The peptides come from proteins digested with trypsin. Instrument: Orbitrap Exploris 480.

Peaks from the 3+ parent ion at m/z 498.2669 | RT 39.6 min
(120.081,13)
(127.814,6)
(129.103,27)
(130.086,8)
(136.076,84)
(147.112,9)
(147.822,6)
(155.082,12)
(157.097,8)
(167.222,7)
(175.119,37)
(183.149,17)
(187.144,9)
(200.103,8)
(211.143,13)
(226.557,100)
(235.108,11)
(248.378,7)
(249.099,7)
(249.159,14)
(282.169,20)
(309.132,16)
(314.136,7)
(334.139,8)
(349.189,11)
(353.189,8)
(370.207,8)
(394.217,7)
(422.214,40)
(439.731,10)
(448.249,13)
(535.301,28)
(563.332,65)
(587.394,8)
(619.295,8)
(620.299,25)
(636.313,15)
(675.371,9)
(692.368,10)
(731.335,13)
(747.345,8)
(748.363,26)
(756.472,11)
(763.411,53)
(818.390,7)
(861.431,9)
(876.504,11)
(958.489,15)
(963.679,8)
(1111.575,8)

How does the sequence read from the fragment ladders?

Precursor m/z 498.2669 at 3+ works out to 1491.779 Da neutral mass.

Stepping through the y ions from the C-terminus, beginning from water plus a proton (19.018):
y1 175.119: +156.101 = R
y3 349.189: +174.070 = tentatively S + S
y4 448.249: +99.060 = V
y6 620.299: +172.050 = a mass that would fit D + G
y7 748.363: +128.064 = Q
y8 861.431: +113.068 = L/I
y9 958.489: +97.058 = P
Last y -> MH+ (whole peptide): 534.30 = unidentified residues

Reading from the N-terminal end, the b series starts at a proton (1.007):
b(n) 309.132: +308.125 = unidentified residues
b(n) 422.214: +113.082 = L/I
b(n) 535.301: +113.087 = L/I

So far the sequence reads (308.125 Da)LLPLQ(172.050 Da)V(174.070 Da)R, with masses in place of the unread parts. I and L are not distinguished.

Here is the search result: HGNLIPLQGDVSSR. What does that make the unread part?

Gap 308.125 -> HGN (308.123)
Gap 172.050 -> GD (172.048)
Gap 174.070 -> SS (174.064)
Calculated mass 1491.779 Da; observed 1491.779 Da.

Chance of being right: 99%
Assigned peaks: y1 at 175.119, b3 at 309.132, y3 at 349.189, a4 at 394.217, b4 at 422.214, y4 at 448.249, b5 at 535.301, y6 at 620.299, y7-17 at 731.335, y7 at 748.363, y8 at 861.431, y9 at 958.489